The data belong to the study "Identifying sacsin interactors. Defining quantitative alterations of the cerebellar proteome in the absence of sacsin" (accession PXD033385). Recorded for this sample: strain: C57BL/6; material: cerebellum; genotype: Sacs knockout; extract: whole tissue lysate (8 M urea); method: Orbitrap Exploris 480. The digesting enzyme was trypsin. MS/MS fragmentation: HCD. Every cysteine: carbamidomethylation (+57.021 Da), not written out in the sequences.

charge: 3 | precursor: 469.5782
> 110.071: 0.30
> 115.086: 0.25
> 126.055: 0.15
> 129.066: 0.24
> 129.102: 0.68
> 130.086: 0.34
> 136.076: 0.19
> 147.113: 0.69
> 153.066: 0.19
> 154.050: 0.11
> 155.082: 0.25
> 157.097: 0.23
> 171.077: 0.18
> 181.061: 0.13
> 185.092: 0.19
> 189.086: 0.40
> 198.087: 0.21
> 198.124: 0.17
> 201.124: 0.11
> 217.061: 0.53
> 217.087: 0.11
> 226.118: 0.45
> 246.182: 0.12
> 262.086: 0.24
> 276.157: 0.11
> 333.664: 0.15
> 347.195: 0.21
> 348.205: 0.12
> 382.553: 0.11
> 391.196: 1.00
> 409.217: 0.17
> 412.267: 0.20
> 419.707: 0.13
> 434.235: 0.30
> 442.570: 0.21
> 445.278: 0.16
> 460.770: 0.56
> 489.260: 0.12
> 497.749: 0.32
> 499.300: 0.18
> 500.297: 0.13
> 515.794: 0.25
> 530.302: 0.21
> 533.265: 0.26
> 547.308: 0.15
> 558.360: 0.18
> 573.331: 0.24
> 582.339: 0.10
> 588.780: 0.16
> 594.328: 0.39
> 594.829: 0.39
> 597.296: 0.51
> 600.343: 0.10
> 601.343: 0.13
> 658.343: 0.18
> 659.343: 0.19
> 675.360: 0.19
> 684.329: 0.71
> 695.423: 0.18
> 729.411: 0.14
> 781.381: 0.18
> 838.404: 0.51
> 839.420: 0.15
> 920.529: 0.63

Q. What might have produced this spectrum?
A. M[Oxidation]NPQPQHIAQVK, 0.99

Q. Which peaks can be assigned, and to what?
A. 110.071: Imm-H, 129.102: y1-H2O, 130.086: y1-NH3, 147.113: y1, 198.087: b2-CH4SO, 246.182: y2, 262.086: b2, 382.553: y10+++, 445.278: y4, 460.770: y8++, 558.360: y5, 573.331: y10++, 675.360: int(PQHIAQ), 695.423: y6, 920.529: y8